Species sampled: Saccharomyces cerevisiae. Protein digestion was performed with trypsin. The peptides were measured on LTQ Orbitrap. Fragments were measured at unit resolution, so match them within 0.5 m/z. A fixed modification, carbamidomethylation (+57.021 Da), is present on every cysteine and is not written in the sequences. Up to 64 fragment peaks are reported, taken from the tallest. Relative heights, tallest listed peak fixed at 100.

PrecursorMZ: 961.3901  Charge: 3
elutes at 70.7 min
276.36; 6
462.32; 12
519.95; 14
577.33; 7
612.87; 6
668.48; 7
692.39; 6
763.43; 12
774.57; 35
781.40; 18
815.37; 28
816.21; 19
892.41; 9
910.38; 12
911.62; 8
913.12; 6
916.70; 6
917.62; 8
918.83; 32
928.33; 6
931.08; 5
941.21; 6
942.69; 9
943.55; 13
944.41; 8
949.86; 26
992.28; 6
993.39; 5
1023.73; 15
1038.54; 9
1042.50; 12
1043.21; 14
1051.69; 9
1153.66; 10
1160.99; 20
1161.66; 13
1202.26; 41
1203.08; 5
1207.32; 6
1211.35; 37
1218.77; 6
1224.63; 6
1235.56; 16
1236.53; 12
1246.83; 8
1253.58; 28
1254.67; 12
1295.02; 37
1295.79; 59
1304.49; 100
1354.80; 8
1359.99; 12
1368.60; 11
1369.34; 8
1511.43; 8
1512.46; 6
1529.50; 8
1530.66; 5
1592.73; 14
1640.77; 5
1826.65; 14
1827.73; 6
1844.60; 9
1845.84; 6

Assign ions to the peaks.
y2 276.36
y4 462.32
y5 577.33
y7 781.40
y8 910.38
y9 1038.54
y9++ 519.95
y11 1224.63
y11++ 612.87
y14++ 815.37
y19++ 1160.99
y19+++ 774.57
y20++ 1218.77
y23+++ 918.83
b10 1253.58
b12 1529.50
b15 1844.60
b17++ 1051.69
b20++ 1211.35
b21++ 1246.83
b22++ 1304.49
y7-H2O 763.43
y8-H2O 892.41
b10-H2O 1235.56
b13-H2O 1640.77
b17-H2O++ 1042.50
b20-H2O++ 1202.26
b22-H2O++ 1295.02
y10 or b19++ 1153.66
b23-H2O++ or b23-NH3++ 1359.99
b10 isotope 1254.67
b12 isotope 1530.66

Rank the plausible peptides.
EMGEDYREQDFEEADKEGFDADEK, 0.99